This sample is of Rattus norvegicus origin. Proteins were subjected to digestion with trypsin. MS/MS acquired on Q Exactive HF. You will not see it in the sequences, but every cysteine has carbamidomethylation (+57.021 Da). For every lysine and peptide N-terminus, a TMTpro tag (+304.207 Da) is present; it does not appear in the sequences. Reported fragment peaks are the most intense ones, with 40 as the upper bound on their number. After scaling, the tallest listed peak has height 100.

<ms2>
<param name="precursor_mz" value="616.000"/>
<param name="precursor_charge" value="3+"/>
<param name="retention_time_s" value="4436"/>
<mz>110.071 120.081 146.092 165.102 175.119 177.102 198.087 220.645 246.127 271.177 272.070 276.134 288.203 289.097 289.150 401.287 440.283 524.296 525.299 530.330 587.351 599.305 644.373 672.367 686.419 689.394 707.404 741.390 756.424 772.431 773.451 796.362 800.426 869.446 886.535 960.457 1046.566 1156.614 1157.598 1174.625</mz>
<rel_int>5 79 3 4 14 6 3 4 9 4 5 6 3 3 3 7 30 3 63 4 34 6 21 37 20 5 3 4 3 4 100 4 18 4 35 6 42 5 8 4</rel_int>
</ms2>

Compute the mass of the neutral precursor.
First m/z − 1.00728, then × 3: 1844.978 Da.

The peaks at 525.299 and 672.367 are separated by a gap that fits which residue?
The observed gap, 147.068, agrees with the residue mass of phenylalanine (F), 147.068.

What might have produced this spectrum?
YGFQCISVGELLR (very high)

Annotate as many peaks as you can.
120.081 is immonium F | 175.119 is y1 | 271.177 is y2-NH3 | 276.134 is internal FQ | 288.203 is y2 | 289.097 is internal QC | 401.287 is y3 | 440.283 is a1 | 525.299 is b2 | 530.330 is y4 | 587.351 is y5 | 644.373 is a3 | 672.367 is b3 | 686.419 is y6 | 756.424 is y7-NH3 | 772.431 is a4 | 773.451 is y7 | 800.426 is b4 | 886.535 is y8 | 960.457 is b5 | 1046.566 is y9 | 1156.614 is y10-H2O | 1157.598 is y10-NH3 | 1174.625 is y10

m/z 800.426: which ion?
At m/z 800.426: b4, corresponding to the first 4 residues (YGFQ), charge 1+.

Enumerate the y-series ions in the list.
y1, y2, y3, y4, y5, y6, y7, y8, y9 and y10.

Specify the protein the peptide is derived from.
Adenylate kinase 5 (Ak5, A0A8I6GL77), residues 212 to 224.

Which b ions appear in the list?
b2, b3, b4 and b5.